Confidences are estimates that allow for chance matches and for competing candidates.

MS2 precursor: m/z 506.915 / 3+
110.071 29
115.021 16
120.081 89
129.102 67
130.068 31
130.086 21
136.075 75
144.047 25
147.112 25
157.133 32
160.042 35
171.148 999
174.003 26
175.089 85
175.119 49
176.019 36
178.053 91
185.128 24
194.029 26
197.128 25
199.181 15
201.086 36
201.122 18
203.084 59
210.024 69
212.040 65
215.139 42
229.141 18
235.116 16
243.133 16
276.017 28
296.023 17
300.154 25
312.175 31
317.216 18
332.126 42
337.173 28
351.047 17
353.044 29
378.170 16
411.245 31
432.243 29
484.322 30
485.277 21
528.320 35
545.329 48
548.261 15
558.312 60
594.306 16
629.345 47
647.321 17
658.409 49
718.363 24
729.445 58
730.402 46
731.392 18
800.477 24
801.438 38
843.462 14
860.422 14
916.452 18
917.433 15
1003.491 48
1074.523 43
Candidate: MAEIASDATAFVHR
Conf.: good, 90%
Not ruled out: none close
Modified residues: none; Molecular formula: C65H103N19O21S; Calculated monoisotopic mass: 1517.7297 Da; Cleavages seen: 12 of 13; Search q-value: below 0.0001; Observed mass: 1517.723 Da; Residues whose order the peaks leave open: M1-A2
Ions assigned:
110.071 29 Imm-H
115.021 16 ?
120.081 89 Imm-F
129.102 67 ?
130.068 31 ?
130.086 21 ?
136.075 75 ?
144.047 25 ?
147.112 25 ?
157.133 32 ?
160.042 35 ?
171.148 999 ?
174.003 26 ?
175.089 85 a2
175.119 49 y1
176.019 36 ?
178.053 91 ?
185.128 24 ?
194.029 26 ?
197.128 25 ?
199.181 15 ?
201.086 36 ?
201.122 18 ?
203.084 59 b2
210.024 69 ?
212.040 65 ?
215.139 42 ?
229.141 18 ?
235.116 16 ?
243.133 16 ?
276.017 28 ?
296.023 17 ?
300.154 25 ?
312.175 31 y2
317.216 18 ?
332.126 42 b3
337.173 28 ?
351.047 17 ?
353.044 29 ?
378.170 16 ?
411.245 31 y3
432.243 29 ?
484.322 30 ?
485.277 21 ?
528.320 35 ?
545.329 48 ?
548.261 15 ?
558.312 60 y4
594.306 16 y11 2+
629.345 47 y5
647.321 17 ?
658.409 49 ?
718.363 24 ?
729.445 58 ?
730.402 46 y6
731.392 18 ?
800.477 24 ?
801.438 38 y7
843.462 14 ?
860.422 14 ?
916.452 18 y8
917.433 15 ?
1003.491 48 y9
1074.523 43 y10

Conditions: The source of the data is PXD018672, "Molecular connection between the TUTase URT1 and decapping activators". Derived from Arabidopsis thaliana. Proteolysis was carried out with trypsin.